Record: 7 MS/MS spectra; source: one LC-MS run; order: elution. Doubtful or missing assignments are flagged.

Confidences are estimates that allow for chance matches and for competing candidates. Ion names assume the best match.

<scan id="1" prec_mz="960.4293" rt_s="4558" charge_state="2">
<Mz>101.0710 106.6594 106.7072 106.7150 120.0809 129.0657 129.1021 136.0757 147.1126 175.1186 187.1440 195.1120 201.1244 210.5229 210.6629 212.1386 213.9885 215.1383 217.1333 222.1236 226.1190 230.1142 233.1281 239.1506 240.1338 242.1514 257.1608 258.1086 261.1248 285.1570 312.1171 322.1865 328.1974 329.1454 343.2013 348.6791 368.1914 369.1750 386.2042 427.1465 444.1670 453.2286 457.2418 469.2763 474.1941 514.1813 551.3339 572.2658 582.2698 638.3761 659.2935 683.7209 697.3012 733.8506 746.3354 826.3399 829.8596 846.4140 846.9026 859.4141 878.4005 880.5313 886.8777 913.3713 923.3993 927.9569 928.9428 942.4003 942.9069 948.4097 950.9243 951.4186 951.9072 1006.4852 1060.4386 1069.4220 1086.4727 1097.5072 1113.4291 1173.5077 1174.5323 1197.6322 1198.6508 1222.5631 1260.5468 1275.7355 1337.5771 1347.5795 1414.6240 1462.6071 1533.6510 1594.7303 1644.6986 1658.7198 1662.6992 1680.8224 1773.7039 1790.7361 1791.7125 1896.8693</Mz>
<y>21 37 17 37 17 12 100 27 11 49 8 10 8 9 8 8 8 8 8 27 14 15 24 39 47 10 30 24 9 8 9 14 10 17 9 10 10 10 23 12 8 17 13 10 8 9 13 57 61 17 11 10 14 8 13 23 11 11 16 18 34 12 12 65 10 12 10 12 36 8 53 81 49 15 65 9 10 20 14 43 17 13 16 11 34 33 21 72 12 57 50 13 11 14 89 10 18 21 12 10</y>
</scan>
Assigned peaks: 1662.70 (y14); 951.42 (precursor-17^2); 1347.58 (y11); 1060.44 (y8); 913.37 (y7); 582.27 (y4); 1462.61 (y12); 572.27 (b5); 950.92 (precursor-18^2); 1533.65 (y13); 175.12 (y1); 240.13 (b2-17); 1173.51 (y9); 239.15 (b2-18); 1260.55 (y10); 257.16 (b2); 258.11 (QE internal); 826.34 (y6); 386.20 (b3); 1337.58 (b12); 1790.74 (y15); 101.07 (Q immonium); 859.41 (b8); 1773.70 (y15-17); 329.15 (QEA internal); 120.08 (F immonium); 453.23 (y3); 230.11 (QE-28 internal); 1006.49 (b9); 322.19 (y2); 697.30 (y5); 746.34 (b7); 457.24 (b4); 886.88 (y15-18^2); 1644.70 (y14-18); 659.29 (b6); 1222.56 (b11); 368.19 (b3-18); 369.18 (b3-17); 201.12 (SL internal)
Best candidate: KQEADSSLFSEDEMFR isolated at M+1
Certainty: 0.99
Elemental formula: C81H123N21O31S
Explained intensity: 57%
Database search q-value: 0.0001

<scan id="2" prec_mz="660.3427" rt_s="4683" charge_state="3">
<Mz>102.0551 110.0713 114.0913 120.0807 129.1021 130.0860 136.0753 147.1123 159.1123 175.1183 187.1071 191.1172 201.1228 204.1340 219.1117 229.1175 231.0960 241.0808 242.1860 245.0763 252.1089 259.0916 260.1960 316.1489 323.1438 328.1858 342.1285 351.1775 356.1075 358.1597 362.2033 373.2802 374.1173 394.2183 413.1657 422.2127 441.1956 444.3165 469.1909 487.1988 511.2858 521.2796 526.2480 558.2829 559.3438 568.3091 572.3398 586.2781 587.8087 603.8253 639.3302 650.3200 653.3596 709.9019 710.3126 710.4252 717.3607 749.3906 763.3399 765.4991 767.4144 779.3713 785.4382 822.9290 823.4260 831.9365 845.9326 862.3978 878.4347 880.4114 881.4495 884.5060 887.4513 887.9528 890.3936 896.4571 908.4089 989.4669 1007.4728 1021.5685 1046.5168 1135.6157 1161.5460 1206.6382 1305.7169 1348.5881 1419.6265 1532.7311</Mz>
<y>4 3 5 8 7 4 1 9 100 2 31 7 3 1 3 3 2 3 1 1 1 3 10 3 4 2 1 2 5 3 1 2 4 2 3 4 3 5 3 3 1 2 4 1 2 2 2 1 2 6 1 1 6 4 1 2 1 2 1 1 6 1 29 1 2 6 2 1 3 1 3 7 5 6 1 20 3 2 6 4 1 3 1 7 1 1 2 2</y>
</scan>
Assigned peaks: 159.11 (a2); 187.11 (b2); 785.44 (y7); 896.46 (y16^2); 260.20 (y2); 147.11 (y1); 884.51 (y8); 1206.64 (y11); 129.10 (y1-18); 767.41 (y14^2); 603.83 (y11^2); 831.94 (y15^2); 887.95 (y16-18^2 13C); 653.36 (y12^2); 444.32 (y4); 356.11 (EED-18 internal); 887.45 (y16-18^2); 374.12 (EED internal); 422.21 (VANH internal); 130.09 (y1-17); 526.25 (PEDAI internal); 709.90 (y13^2); 1021.57 (y9); 323.14 (ANH internal); 102.06 (E immonium); 441.20 (VPED internal); 1135.62 (y10); 316.15 (b3); 241.08 (EE-18 internal); 229.12 (VE internal); 487.20 (EEDL internal); 201.12 (VE-28 internal); 413.17 (PEDA internal); 259.09 (EE internal); 110.07 (H immonium); 358.16 (VEE internal); 823.43 (y15-17^2); 568.31 (y10^2); 231.10 (EE-28 internal); 373.28 (y3); 351.18 (NHV internal); 328.19 (DLV internal); 559.34 (y5); 342.13 (PED internal); 822.93 (y15-18^2); 252.11 (NH internal); 639.33 (PEDAII internal); 511.29 (y9^2); 242.19 (y2-18); 245.08 (ED internal); 1305.72 (y12)
Best candidate: SVEEDLVANHVPEDAIIK isolated at M+1
Certainty: 0.99
Elemental formula: C86H140N22O31
Explained intensity: 81%
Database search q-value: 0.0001
Protein's organism: Marchantia polymorpha

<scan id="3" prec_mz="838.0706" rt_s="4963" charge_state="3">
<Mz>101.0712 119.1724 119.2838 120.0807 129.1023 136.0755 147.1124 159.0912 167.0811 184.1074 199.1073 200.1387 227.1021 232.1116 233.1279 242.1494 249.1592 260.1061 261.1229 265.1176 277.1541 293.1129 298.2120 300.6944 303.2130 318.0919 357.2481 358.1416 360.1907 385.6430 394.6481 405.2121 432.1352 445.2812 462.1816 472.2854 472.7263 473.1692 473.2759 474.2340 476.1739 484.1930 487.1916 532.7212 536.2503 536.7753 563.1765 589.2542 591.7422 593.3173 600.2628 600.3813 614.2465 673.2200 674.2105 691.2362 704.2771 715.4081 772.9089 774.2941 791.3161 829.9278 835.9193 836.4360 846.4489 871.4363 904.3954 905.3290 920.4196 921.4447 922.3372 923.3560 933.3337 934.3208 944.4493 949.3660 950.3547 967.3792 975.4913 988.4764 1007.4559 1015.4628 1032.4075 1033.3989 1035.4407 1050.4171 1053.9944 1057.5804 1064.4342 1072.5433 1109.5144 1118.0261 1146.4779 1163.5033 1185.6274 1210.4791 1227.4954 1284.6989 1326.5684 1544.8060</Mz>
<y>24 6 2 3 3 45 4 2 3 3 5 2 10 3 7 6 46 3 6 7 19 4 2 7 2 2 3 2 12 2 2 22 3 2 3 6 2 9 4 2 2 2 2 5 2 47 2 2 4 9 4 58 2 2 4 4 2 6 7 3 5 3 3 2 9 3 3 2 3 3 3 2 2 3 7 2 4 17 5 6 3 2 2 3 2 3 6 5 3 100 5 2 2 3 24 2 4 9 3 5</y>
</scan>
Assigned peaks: 1072.54 (y9); 600.38 (y5); 536.78 (y9^2); 249.16 (a2); 136.08 (Y immonium); 101.07 (Q immonium); 1185.63 (y10); 405.21 (b3); 277.15 (b2); 967.38 (b8); 360.19 (PYV internal); 227.10 (PE internal); 473.17 (PEMD internal); 846.45 (y7); 1284.70 (y11); 593.32 (y10^2); 772.91 (y13^2); 300.69 (y5^2); 233.13 (PY-28 internal); 988.48 (y17^2); 715.41 (y6); 1053.99 (y18^2); 242.15 (LQ internal); 261.12 (PY internal); 199.11 (PE-28 internal); 975.49 (y8); 1544.81 (y13); 1109.51 (y19-17^2); 950.35 (b8-17); 473.28 (PYVI internal); 1227.50 (b10); 147.11 (y1); 1326.57 (b11); 1064.43 (b9); 432.14 (SDDN internal); 260.11 (QM internal); 232.11 (QM-28 internal); 829.93 (y14^2); 129.10 (y1-18); 474.23 (NPYV internal); 200.14 (y3-17^2); 1118.03 (y19^2); 949.37 (b8-18); 1210.48 (b10-17); 536.25 (b4); 318.09 (SDD internal); 358.14 (PEM internal); 303.21 (y2)
Best candidate: YLQMSDDNPYVIPEMDPSLRK isolated at M+1
Certainty: 0.99
Elemental formula: C110H171N27O36S2
Explained intensity: 79%
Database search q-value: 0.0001
Protein's organism: Marchantia polymorpha

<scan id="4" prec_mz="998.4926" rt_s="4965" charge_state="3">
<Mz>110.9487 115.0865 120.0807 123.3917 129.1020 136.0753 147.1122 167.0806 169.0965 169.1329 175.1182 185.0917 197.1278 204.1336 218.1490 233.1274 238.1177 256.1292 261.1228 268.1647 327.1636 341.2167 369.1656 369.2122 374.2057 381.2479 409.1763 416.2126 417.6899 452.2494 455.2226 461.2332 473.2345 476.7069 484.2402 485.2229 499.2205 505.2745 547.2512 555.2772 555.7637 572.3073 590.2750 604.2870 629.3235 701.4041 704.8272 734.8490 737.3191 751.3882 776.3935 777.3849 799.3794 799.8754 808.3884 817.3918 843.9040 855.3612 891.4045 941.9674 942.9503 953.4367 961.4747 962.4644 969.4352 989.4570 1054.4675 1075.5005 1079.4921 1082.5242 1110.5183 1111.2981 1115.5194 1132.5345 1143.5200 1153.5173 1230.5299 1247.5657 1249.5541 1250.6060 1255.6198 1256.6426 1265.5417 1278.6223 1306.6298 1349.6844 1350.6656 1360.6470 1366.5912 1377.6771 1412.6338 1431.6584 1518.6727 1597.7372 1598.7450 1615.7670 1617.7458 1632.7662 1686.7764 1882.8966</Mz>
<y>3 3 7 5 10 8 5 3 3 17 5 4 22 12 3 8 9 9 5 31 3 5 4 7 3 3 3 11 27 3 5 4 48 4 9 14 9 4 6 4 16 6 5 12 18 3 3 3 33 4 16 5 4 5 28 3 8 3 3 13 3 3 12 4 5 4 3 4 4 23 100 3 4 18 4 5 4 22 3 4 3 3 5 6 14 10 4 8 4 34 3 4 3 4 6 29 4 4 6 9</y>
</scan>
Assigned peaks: 1110.52 (b9); 473.23 (y5); 1377.68 (b12); 737.32 (b6); 268.16 (PVA internal); 1615.77 (y17); 808.39 (y17^2); 417.69 (b7^2); 1082.52 (a9); 197.13 (PV internal); 1247.57 (y13); 1132.53 (y12); 629.32 (y7); 169.13 (PV-28 internal); 776.39 (y8); 555.76 (b9^2); 1306.63 (b11); 941.97 (y20^2); 204.13 (y2); 961.47 (y10); 604.29 (b10^2); 416.21 (y4); 129.10 (y1-18); 1349.68 (a12); 499.22 (b8^2); 256.13 (APS internal); 238.12 (APS-18 internal); 484.24 (PSAID internal); 233.13 (PY-28 internal); 1360.65 (y14); 843.90 (y18^2); 136.08 (Y immonium); 120.08 (F immonium); 369.21 (PSAI internal); 572.31 (y6); 1598.75 (y17-17); 547.25 (b9-17^2); 455.22 (y5-18); 261.12 (PY internal); 147.11 (y1); 799.88 (y17-17^2); 799.38 (y17-18^2); 555.28 (y6-17); 1230.53 (y13-17); 185.09 (PS internal); 369.17 (b6^2); 1115.52 (y12-17); 167.08 (PS-18 internal); 169.10 (AP internal); 374.21 (PYL internal); 327.16 (APSA internal); 381.25 (LPVA internal); 452.25 (PVAPS internal); 409.18 (b7-17^2)
Best candidate: SRDYTNPYLPVAPSAIDGNGQFGVGPDGK isolated at M+1
Certainty: 0.90
Elemental formula: C132H198N36O44
Explained intensity: 79%
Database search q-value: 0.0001
Protein's organism: Marchantia polymorpha

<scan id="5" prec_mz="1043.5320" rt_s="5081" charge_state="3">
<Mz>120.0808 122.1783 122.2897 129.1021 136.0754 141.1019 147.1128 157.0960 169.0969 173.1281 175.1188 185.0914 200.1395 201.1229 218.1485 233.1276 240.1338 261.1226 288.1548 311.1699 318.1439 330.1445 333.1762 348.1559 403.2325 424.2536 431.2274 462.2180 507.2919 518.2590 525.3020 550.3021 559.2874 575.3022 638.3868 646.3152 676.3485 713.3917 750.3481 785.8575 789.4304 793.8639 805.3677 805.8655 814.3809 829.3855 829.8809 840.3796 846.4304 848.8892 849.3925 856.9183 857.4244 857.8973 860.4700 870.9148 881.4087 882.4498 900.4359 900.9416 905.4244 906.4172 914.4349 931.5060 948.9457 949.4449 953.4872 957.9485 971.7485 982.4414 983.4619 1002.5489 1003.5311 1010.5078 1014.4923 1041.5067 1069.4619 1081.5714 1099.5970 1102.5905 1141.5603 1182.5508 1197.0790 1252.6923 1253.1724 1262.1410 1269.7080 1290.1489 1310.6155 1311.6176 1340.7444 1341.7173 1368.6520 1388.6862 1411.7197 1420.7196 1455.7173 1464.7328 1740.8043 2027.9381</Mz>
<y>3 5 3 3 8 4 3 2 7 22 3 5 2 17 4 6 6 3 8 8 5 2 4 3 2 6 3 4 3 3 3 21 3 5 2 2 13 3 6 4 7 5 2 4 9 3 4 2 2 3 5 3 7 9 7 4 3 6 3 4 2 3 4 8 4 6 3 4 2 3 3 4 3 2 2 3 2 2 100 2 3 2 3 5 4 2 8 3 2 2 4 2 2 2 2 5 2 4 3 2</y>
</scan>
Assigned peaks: 1099.60 (y11); 173.13 (a2); 550.30 (y11^2); 201.12 (b2); 676.35 (y6); 931.51 (y9); 311.17 (PAAA internal); 136.08 (Y immonium); 288.15 (b3); 1269.71 (y13); 169.10 (PA internal); 860.47 (y8); 789.43 (y7); 233.13 (PY-28 internal); 240.13 (PAA internal); 424.25 (PAAAI internal); 949.44 (b19-17^2); 185.09 (SP internal); 575.30 (y5); 318.14 (PYG internal); 218.15 (y2); 1340.74 (y14); 1002.55 (y10); 333.18 (y3); 141.10 (PA-28 internal); 957.95 (b19^2); 948.95 (b19-18^2); 462.22 (y4); 525.30 (PAAAIT internal); 129.10 (y1-18); 1290.15 (y26^2); 559.29 (PYGLQ internal); 261.12 (PY internal); 431.23 (PYGL internal); 348.16 (SPY internal); 147.11 (y1); 1388.69 (b28-18^2); 330.14 (SPY-18 internal); 1014.49 (b20^2); 157.10 (GV internal); 846.43 (b8); 200.14 (y2-18)
Best candidate: SISPYGLQTVHAGVM(ox)NDAGIPAAAITLEDAK isolated at M+2
Certainty: 0.65
Not ruled out: SISPYGLQTVHAGVM(ox)N(deam)DAGIPAAAITLEDAK isolated at M+1 0.30

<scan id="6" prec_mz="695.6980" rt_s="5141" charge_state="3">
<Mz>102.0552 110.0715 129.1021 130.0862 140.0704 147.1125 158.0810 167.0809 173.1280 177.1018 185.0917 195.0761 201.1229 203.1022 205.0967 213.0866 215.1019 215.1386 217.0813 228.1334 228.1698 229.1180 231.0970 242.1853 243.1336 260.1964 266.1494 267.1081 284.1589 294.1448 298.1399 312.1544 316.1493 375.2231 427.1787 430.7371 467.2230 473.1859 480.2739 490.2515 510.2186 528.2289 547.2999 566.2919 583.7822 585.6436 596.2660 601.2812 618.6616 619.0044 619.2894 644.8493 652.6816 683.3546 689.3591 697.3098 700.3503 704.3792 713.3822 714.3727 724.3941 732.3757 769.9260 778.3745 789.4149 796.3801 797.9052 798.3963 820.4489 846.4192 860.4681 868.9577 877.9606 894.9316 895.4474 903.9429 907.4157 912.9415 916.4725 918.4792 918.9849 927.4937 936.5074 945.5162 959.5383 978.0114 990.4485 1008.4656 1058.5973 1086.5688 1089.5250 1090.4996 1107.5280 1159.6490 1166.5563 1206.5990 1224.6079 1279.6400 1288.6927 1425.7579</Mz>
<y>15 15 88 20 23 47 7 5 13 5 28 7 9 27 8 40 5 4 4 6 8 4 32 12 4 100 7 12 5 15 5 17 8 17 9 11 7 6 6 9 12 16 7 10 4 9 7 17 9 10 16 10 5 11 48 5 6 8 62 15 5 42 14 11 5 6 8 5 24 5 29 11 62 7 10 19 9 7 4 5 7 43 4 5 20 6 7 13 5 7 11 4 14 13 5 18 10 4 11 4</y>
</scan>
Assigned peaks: 260.20 (y2); 129.10 (y1-18); 713.38 (y12^2); 877.96 (y15^2); 689.36 (precursor-18^3); 147.11 (y1); 927.49 (y16^2); 732.38 (y6); 213.09 (b2-18); 231.10 (b2); 860.47 (y7); 203.10 (a2); 820.45 (y14^2); 130.09 (y1-17); 959.54 (y8); 903.94 (b16-18^2); 1206.60 (b11-18); 375.22 (y3); 601.28 (y5-18); 312.15 (b3-18); 619.29 (y5); 528.23 (b5-18); 102.06 (a1); 714.37 (y6-18); 110.07 (H immonium); 1107.53 (b10-18); 769.93 (y13^2); 173.13 (TV-28 internal); 1008.47 (b9-18); 1159.65 (y10); 267.11 (HE internal); 242.19 (y2-18); 778.37 (b7-18); 1288.69 (y11); 868.96 (y15-18^2); 430.74 (y7^2); 1224.61 (b11); 644.85 (y11^2); 201.12 (TV internal); 427.18 (b4-18); 490.25 (y4); 907.42 (b8-18); 618.66 (y16^3); 585.64 (y15^3); 316.15 (TVD internal); 228.17 (VK internal); 797.91 (b14^2); 704.38 (y12-18^2); 912.94 (b16^2); 467.22 (DTIH internal); 918.98 (y16-17^2); 796.38 (b7); 473.19 (LEDD internal); 480.27 (y8^2); 978.01 (y17^2); 846.42 (b15-18^2); 1058.60 (y9); 298.14 (TVD-18 internal); 918.48 (y16-18^2); 215.10 (VD internal); 724.39 (b13-18^2); 789.41 (b14-17^2); 215.14 (TI internal); 229.12 (DL internal); 1425.76 (y12); 217.08 (DT internal); 243.13 (LE internal)
Best candidate: ETVDTIHETVVKLEDDLK isolated at M+1
Certainty: 0.99
Elemental formula: C90H150N22O34
Explained intensity: 82%
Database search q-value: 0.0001

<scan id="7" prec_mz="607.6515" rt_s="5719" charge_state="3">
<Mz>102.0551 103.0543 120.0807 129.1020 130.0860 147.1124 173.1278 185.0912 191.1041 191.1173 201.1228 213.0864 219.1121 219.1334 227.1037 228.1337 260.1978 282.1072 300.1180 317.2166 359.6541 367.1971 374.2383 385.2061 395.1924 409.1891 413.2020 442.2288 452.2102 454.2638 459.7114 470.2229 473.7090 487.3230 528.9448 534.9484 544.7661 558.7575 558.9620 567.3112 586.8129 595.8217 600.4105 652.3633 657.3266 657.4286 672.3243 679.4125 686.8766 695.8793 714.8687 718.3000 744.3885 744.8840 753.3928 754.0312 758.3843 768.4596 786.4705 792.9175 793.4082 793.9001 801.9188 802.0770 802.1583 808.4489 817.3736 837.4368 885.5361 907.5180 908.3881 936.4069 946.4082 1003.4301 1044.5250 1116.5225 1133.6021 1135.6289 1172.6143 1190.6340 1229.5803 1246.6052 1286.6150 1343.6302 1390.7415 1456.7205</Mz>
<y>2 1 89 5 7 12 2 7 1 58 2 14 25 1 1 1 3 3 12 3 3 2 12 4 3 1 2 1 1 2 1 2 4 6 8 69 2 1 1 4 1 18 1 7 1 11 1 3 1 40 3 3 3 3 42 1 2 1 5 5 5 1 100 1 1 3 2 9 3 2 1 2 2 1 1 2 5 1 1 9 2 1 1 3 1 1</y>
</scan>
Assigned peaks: 801.92 (y16^2); 120.08 (F immonium); 534.95 (y16^3); 191.12 (a2); 753.39 (y15^2); 695.88 (y14^2); 219.11 (b2); 595.82 (y12^2); 213.09 (PD internal); 147.11 (y1); 300.12 (PDS internal); 374.24 (y4); 657.43 (y7); 1190.63 (y12); 837.44 (y17^2); 652.36 (y13^2); 185.09 (PD-28 internal); 130.09 (y1-17); 487.32 (y5); 129.10 (y1-18); 792.92 (y16-18^2); 793.41 (y16-17^2); 567.31 (y11^2); 317.22 (y3); 808.45 (y8); 260.20 (y2); 744.88 (y15-17^2); 282.11 (PDS-18 internal); 744.39 (y15-18^2); 454.26 (y9^2); 413.20 (PDSI internal); 173.13 (SI-28 internal); 201.12 (SI internal); 907.52 (y9); 470.22 (PDSIG internal); 102.06 (E immonium); 686.88 (y14-18^2); 600.41 (y6); 227.10 (PE internal); 228.13 (IGG internal); 1390.74 (y14); 586.81 (y12-18^2)
Best candidate: FAPDSIGPEVEGLIGGLK with a sodium ion in place of a proton (+21.982 Da); the site is not settled
Certainty: 0.90
Protein's organism: Marchantia polymorpha

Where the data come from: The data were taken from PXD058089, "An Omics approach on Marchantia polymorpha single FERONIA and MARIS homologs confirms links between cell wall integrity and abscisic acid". This one is from Marchantia polymorpha. Sample details: run type: fraction series; material: thallus with rhizoids; pooled conditions: Tak-1, Tak-2, Mpfer-1, Mpmri-1; extract: strong cation exchange fractionation; fraction: SCX fraction 7. Protein digestion was performed with trypsin. Fragmentation was carried out by HCD, with Q Exactive Plus as the instrument.